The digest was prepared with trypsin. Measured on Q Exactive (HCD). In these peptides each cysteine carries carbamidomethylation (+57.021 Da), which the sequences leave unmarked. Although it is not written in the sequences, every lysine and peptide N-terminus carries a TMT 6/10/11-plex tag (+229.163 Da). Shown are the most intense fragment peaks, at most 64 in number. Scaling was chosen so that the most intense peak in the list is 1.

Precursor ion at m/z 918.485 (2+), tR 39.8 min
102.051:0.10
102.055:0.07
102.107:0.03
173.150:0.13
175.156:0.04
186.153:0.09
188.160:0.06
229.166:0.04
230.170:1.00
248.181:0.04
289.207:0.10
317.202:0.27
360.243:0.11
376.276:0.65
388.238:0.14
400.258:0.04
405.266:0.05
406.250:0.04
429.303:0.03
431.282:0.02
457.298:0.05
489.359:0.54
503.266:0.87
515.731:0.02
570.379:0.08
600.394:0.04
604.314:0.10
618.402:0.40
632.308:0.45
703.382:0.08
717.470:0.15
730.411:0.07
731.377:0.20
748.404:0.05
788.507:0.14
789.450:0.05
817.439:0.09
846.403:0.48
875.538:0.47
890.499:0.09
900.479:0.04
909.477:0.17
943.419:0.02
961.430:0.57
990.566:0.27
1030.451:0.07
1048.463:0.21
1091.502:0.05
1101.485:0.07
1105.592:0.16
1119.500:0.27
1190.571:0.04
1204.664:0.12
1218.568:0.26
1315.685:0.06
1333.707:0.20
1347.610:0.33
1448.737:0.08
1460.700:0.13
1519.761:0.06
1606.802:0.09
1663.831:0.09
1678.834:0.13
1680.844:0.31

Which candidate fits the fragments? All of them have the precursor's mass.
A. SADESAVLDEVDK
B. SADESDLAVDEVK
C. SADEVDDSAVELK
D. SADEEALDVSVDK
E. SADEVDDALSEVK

Which one? C, SADEVDDSAVELK. b and y ion matches: 10 for A, 10 for B, 24 for C, 10 for D and 16 for E.

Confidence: 0.99
Marked peaks:
- intact tag, 230.170
- b3, 503.266
- y1, 376.276
- b7, 961.430
- y2, 489.359
- b6, 846.403
- y6, 875.538
- b4, 632.308
- y3, 618.402
- b11, 1347.610
- b9, 1119.500
- y7, 990.566
- b1, 317.202
- b10, 1218.568
- b8, 1048.463
- b5, 731.377
- y10, 1333.707
- parent-18^2, 909.477
- y8, 1105.592
- y4, 717.470
- y5, 788.507
- b2, 388.238
- b12, 1460.700
- y9, 1204.664
- a2, 360.243
- a1, 289.207
- a4, 604.314
- a5, 703.382
- y11, 1448.737
- b9-18, 1101.485
- Imm-E, 102.055
- b8-18, 1030.451
- y12, 1519.761
- y10-18, 1315.685
- a9, 1091.502
- a10, 1190.571
- y3-18, 600.394
- b7-18, 943.419